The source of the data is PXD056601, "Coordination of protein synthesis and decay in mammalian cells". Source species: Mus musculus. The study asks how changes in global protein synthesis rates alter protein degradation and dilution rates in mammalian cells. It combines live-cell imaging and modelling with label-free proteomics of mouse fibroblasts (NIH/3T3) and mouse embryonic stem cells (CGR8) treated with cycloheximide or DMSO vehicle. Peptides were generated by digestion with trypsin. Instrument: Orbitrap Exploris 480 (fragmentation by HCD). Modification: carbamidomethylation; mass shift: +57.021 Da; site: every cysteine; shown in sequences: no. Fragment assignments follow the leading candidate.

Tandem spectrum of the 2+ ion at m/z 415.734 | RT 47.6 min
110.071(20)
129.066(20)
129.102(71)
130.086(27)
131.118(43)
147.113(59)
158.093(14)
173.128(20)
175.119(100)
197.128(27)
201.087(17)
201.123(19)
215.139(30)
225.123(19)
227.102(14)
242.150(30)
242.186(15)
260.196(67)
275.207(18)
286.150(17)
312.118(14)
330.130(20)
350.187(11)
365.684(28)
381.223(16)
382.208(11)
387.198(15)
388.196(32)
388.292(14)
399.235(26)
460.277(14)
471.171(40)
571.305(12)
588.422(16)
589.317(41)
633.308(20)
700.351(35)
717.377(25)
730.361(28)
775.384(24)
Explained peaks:
- 129.102: y1-H2O
- 130.086: y1-NH3
- 147.113: y1
- 225.123: b2-NH3
- 242.150: b2
- 242.186: y2-H2O
- 260.196: y2
- 312.118: internal-EAE-H2O
- 330.130: internal-EAE
- 350.187: y6-H2O(2+)
- 460.277: y4
- 571.305: y5-H2O
- 589.317: y5
- 700.351: y6-NH3
- 717.377: y6
Top hit: LQEAEIK
Posterior probability: 99%
Close rivals: none
Modified residues: none; From protein: CAP-Gly domain-containing linker protein 1 (Clip1, Q922J3); Position in protein: 688-694; Protein's organism: Mus musculus; Residues whose order the peaks leave open: A4-E5